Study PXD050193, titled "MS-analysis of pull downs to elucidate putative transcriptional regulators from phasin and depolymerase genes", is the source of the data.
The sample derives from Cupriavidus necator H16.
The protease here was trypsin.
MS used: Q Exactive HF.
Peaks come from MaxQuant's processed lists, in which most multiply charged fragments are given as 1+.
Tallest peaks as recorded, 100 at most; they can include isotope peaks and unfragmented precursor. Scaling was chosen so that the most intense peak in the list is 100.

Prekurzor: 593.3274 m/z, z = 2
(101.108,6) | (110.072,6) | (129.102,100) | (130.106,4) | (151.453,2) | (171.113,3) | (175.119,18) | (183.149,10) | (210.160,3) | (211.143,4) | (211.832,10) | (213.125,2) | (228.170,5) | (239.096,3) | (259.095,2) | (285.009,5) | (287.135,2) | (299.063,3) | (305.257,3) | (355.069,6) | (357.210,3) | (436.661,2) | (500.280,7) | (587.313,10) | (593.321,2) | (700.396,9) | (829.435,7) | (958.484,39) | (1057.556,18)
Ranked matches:
- KVEELSPVER	confident, 99%
Mods: none
Calculated mass: 1184.6401 Da
Precursor mass error: +0.1 ppm
Intensity explained: 45%
Organism: Cupriavidus necator
Identified fragments:
175.119 y1
500.280 y4
587.313 y5
700.396 y6
829.435 y7
958.484 y8
1057.556 y9
228.170 b2
357.210 b3
287.135 y2-NH3
210.160 b2-H2O
211.143 b2-NH3
101.108 a1